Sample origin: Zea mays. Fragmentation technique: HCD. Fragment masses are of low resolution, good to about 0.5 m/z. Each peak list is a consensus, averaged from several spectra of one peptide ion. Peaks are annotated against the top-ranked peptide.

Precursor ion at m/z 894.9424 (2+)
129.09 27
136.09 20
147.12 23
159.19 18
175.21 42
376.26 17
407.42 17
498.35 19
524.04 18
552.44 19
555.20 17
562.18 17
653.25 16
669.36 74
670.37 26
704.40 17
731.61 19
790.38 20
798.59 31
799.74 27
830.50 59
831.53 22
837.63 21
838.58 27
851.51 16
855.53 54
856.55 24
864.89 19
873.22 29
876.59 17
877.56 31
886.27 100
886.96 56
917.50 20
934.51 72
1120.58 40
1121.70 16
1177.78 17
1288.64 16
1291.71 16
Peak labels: prec-H2O(2+) at 886.27 | y5 at 669.36 | b8 at 934.51 | y7 at 855.53 | y1 at 175.21 | b10 at 1120.58 | a1 at 129.09 | y5 iso1 at 670.37 | y7 iso1 at 856.55 | b8-NH3 at 917.50 | immonium Y at 136.09 | y3 at 498.35 | immonium W at 159.19 | b10 iso1 at 1121.70 | b12 at 1291.71
Proposed sequence: RTALTYIDADGNWHR
Confidence: 0.90
Also possible: none
Modified residues: none; Theoretical neutral mass: 1787.8703 Da; Share of listed intensity explained: 49%; Cleavages seen: 4 of 14